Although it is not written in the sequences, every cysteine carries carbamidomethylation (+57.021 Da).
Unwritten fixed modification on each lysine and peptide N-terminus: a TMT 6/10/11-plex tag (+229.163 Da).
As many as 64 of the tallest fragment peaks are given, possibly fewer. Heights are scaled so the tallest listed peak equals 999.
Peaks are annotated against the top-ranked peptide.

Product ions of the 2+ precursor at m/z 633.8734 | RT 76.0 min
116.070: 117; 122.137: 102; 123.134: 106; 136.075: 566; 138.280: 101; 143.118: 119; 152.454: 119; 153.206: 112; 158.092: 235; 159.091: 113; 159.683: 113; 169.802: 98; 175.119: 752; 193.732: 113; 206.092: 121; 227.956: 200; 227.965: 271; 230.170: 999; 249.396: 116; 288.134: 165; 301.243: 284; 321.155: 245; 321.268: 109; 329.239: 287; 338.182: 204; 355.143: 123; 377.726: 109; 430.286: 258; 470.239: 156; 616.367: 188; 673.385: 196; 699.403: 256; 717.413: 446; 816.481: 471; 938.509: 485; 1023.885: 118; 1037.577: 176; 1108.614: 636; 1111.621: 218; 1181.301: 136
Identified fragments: y1 +R (175.119), y2 +Y (338.182), y7 (938.509), b1 +V (329.239), b2 +T (430.286), b3 +W (616.367), b4 +T (717.413), b5 +V (816.481), y1-NH3 (158.092), y2-NH3 (321.155), b4-H2O (699.403), a1 (301.243), internal TW (288.134), imm(Y) (136.075), imm(W) (159.091), whole tag (230.170)
Peptide call: VTWTVLYR (prob. 99%)
Molecular formula: C58[13C]4H96N13[15N]O14
Error: -1.0 ppm
Matched intensity: 61%
Bond coverage: 7 of 7
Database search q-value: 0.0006
Protein: Large ribosomal subunit protein eL24 (RpL24, Q9VJY6)
Protein positions: 49-56
Species: Drosophila melanogaster
Neutral mass: 1265.732 Da
Residues whose order the peaks leave open: none

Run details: Taxon: Drosophila melanogaster. Experimental condition: material: embryos; time: 18-24 h after egg laying; extract: anti-HA immunoprecipitation; mixed conditions: BRWD3-HA IP and Oregon-R control IP, 3 replicates each. Proteins were cut into peptides with trypsin. Recorded with HCD fragmentation (instrument: Orbitrap Fusion).